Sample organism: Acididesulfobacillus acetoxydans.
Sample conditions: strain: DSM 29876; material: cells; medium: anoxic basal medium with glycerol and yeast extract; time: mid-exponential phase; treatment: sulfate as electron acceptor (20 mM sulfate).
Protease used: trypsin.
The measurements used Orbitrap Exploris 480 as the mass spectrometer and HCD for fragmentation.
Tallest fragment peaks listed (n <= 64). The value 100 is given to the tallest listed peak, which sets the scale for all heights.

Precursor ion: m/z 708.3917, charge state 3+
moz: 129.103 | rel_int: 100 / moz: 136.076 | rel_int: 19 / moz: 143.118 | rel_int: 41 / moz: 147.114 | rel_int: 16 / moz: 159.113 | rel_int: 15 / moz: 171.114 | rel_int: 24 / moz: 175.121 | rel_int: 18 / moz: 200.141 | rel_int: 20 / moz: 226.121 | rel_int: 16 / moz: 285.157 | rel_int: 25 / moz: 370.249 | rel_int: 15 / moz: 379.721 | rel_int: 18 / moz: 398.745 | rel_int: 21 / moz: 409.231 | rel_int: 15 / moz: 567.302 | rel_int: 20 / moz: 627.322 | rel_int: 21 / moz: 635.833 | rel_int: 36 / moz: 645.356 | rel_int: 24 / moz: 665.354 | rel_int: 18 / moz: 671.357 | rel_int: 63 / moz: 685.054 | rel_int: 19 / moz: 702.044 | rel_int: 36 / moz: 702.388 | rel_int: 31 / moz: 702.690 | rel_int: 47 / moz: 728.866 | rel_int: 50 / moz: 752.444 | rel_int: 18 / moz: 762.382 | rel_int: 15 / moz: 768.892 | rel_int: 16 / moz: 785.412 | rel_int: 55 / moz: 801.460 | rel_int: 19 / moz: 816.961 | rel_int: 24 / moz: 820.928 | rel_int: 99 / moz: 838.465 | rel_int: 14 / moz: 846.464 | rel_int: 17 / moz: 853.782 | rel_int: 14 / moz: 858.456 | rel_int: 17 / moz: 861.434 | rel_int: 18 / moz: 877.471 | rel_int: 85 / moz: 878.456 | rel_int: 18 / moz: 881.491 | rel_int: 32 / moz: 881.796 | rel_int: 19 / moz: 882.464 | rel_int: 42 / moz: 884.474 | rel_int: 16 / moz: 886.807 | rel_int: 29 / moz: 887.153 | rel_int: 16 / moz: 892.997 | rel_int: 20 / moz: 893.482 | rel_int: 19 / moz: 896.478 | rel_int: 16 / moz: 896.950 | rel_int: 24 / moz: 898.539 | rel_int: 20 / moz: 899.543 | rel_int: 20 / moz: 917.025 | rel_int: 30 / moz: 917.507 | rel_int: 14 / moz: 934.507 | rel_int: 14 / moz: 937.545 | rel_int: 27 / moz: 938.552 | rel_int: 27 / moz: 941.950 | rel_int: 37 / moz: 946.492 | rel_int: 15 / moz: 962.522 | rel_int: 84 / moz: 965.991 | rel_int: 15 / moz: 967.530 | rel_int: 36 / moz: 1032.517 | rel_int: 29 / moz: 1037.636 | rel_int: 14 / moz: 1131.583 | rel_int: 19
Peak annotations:
* 175.12 = y1
* 200.14 = b2
* 370.25 = b4
* 379.72 = y7++
* 627.32 = y13-NH3++
* 635.83 = y13++
* 671.36 = y14++
* 702.39 = parent-H2O+++
* 728.87 = y15++
* 785.41 = y16++
* 820.93 = y17++
* 877.47 = y18++
* 962.52 = y20++
Shortlist:
#1 AKGLLALDAPVSGGDVGAREAR (90%)
PTMs: none | Molecular formula: C90H155N29O30 | Calculated mass: 2122.1495 Da | Explained intensity: 33% | From protein: 2-hydroxy-3-oxopropionate reductase (DEACI_1128, A0A8S0Y2A9) | Position in protein: 117-138 | Protein's organism: Acididesulfobacillus acetoxydans